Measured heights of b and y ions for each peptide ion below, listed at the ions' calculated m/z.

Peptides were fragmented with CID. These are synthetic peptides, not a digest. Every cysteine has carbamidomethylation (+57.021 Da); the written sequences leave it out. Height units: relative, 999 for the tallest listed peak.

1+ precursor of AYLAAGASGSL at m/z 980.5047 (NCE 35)
348.192/30 <b3>
363.187/50 <y4>
419.229/50 <b4>
434.225/50 <y5>
490.266/110 <b5>
491.246/220 <y6>
547.287/260 <b6>
562.283/400 <y7>
618.325/769 <b7>
633.320/300 <y8>
705.357/519 <b8>
746.404/210 <y9>
762.378/340 <b9>
849.410/999 <b10>

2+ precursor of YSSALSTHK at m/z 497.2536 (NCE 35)
147.113/30 <y1>
251.103/280 <b2>
284.172/40 <y2>
293.171/20 <y5^2+>
328.690/30 <y6^2+>
338.135/20 <b3>
372.206/360 <y7^2+>
385.219/90 <y3>
409.172/60 <b4>
415.722/330 <y8^2+>
424.201/20 <b8^2+>
472.251/500 <y4>
522.256/80 <b5>
585.336/480 <y5>
609.288/20 <b6>
656.373/420 <y6>
743.405/999 <y7>
830.437/270 <y8>
847.394/130 <b8>

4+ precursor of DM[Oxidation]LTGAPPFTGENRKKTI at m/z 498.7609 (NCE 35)
263.070/30 <b2>
376.154/10 <b3>
380.245/10 <y6^2+>
430.910/20 <y11^3+>
463.261/999 <y12^3+>
477.201/30 <b4>
486.940/20 <y13^3+>
489.340/60 <y4>
534.223/30 <b5>
539.630/100 <y15^3+>
577.325/140 <y16^3+>
587.298/70 <b16^3+>
597.336/80 <y10^2+>
605.260/240 <b6>
620.981/10 <b17^3+>
645.862/619 <y11^2+>
694.388/150 <y12^2+>
758.418/40 <y14^2+>
759.484/20 <y6>

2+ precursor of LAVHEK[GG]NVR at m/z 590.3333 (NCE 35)
175.119/20 <y1>
185.128/30 <b2>
274.187/30 <y2>
388.230/80 <y3>
421.256/120 <b4>
448.738/999 <y6^2+>
453.743/40 <b7^2+>
498.273/719 <y7^2+>
503.277/20 <b8^2+>
533.791/240 <y8^2+>
550.298/110 <b5>
630.368/290 <y4>
759.411/470 <y5>
792.436/50 <b6>
896.470/260 <y6>
906.479/30 <b7>
995.538/20 <y7>
1005.548/50 <b8>
1066.575/10 <y8>